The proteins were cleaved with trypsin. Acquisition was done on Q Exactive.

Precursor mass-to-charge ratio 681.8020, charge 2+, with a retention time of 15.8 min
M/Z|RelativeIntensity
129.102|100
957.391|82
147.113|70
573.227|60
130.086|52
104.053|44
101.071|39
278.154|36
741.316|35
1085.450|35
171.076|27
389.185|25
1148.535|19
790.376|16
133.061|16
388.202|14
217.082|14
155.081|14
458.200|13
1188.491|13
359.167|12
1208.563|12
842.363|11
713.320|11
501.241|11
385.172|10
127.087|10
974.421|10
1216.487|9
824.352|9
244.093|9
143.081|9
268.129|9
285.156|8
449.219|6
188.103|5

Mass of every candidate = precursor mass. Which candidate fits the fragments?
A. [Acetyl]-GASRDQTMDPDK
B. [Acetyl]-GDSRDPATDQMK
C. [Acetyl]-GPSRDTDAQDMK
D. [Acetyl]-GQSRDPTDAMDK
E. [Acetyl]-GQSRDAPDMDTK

B ([Acetyl]-GDSRDPATDQMK). Number of matched b and y ions: 3 for A, 11 for B, 5 for C, 2 for D and 2 for E.

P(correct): 0.99
Peak labels:
101.071  immonium Q
104.053  immonium M
129.102  y1-H2O
130.086  y1-NH3
147.113  y1
217.082  int(TD)
244.093  int(DQ)
278.154  y2
359.167  int(DSR)
385.172  int(DPAT)
388.202  y3-H2O
389.185  y3-NH3
458.200  b4
573.227  b5
713.320  a7
741.316  b7
790.376  y7
824.352  b8-H2O
842.363  b8
957.391  b9
1085.450  b10
1148.535  y10
1188.491  a11
1216.487  b11